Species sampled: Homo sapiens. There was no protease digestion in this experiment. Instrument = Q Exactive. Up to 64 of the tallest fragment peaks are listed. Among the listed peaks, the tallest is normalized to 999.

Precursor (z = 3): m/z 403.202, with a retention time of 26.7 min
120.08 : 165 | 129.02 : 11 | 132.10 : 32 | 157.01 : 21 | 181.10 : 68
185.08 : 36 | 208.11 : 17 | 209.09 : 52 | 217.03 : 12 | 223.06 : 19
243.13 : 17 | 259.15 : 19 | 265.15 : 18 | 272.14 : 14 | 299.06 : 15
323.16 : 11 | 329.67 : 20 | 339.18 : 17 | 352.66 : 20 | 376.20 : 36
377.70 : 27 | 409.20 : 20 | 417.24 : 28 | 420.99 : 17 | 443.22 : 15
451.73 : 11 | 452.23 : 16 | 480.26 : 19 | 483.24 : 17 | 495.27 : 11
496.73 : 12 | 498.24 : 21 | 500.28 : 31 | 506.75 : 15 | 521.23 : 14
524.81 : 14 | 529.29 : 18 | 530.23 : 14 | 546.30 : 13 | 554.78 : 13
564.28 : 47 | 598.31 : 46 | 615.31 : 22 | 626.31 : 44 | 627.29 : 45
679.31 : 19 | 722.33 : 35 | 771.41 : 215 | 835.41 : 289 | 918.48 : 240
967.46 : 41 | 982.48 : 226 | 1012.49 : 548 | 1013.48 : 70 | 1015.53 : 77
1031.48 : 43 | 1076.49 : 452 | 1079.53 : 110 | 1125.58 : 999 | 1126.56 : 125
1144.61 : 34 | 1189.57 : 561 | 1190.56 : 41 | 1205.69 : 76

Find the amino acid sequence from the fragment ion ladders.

The precursor's neutral mass is 1206.584 Da, given m/z 403.202 and charge 3+.

The y ladder begins at 19.018 (water plus a proton) and is read from the C-terminus:
y1 132.10: +113.08 = L/I
y3 417.24: +285.14 = a mass that would fit E + R, or V + W
y4 564.28: +147.04 = M(+15.99)
y5 679.31: +115.03 = D
y6 835.41: +156.10 = R
y7 982.48: +147.07 = F
y8 1079.53: +97.05 = P
Beyond the last y ion, up to the whole peptide (MH+): 128.06 = Q

b fragments, read from the N-terminus, starting with one proton (1.007):
b? 529.29: +528.28 = an unassigned stretch
b? 1076.49: +547.20 = an unassigned stretch
From the final b ion to the full peptide (MH+, water subtracted): 113.09 = L/I

Partial sequence: QPFRDM(ox)<285.14>L. L is written for L/I.

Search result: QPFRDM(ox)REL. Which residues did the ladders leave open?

285.14: RE, 285.144 by calculation
Its calculated mass is 1206.582 Da, and the precursor gives 1206.584.

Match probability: 99%
Identified fragments:
- y(1), 132.10
- y(3), 417.24
- y(4), 564.28
- y(5), 679.31
- y(6), 835.41
- y(7), 982.48
- y(8), 1079.53
- b(4), 529.29
- b(4)²⁺, 265.15
- b(8), 1076.49
- y(2)-H2O, 243.13
- y(4)-CH4SO, 500.28
- y(5)-CH4SO, 615.31
- y(6)-CH4SO, 771.41
- y(6)-H2O²⁺, 409.20
- y(7)-CH4SO, 918.48
- y(8)-CH4SO, 1015.53
- b(2)-H2O, 208.11
- b(2)-NH3, 209.09
- b(5)-H2O, 626.31
- b(5)-NH3, 627.29
- b(8)-CH4SO, 1012.49
- b(8)-NH3²⁺, 530.23